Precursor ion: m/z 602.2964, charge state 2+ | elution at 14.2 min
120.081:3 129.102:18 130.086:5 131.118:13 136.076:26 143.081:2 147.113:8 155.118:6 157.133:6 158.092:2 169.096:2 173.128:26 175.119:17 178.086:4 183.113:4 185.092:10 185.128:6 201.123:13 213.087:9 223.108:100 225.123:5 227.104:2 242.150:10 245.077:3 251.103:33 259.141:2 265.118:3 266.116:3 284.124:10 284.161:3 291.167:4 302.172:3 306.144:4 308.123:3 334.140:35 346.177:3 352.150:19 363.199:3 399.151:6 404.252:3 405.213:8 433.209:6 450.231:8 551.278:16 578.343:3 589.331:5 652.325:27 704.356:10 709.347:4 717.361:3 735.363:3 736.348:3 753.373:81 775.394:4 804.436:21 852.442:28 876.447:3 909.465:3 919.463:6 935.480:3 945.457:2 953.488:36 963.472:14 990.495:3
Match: SYTVTTTSSTR
Confidence: 0.99
Lower-ranked matches: nothing close
Modifications: none
Chemical formula: C49H82N14O21
Theoretical neutral mass: 1202.5779 Da
Precursor mass error: +0.3 ppm
Bonds covered: 8 of 10
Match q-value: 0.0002
Order taken from the database: S1-Y2, S9-T10
What each peak is:
  136.076 immonium Y
  158.092 y1-NH3
  173.128 int. TV-CO
  175.119 y1
  183.113 int. TV-H2O
  201.123 int. TV
  223.108 a2
  251.103 b2
  259.141 y2-NH3
  265.118 int. YT
  284.161 int. TVT-H2O
  302.172 int. TVT
  334.140 b3-H2O
  352.150 b3
  363.199 y3
  433.209 b4-H2O
  450.231 y4
  551.278 y5
  652.325 y6
  735.363 y7-H2O
  736.348 b7-H2O
  753.373 y7
  852.442 y8
  935.480 y9-H2O
  953.488 y9

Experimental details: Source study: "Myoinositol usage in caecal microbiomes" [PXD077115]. The sample under study is from Gallus gallus. The study asks how gut bacteria of laying hens use myo-inositol, using anaerobic enrichment cultures from ileal and caecal digesta of three hens grown in minimal medium without myo-inositol, with unlabelled myo-inositol or with 13C-labelled myo-inositol. Cultures were sampled over a 36 h time course for metaproteomics with protein stable-isotope probing and 13C-NMR metabolomics. The peptides result from digestion with trypsin. Which instrument and fragmentation? Q Exactive HF and HCD.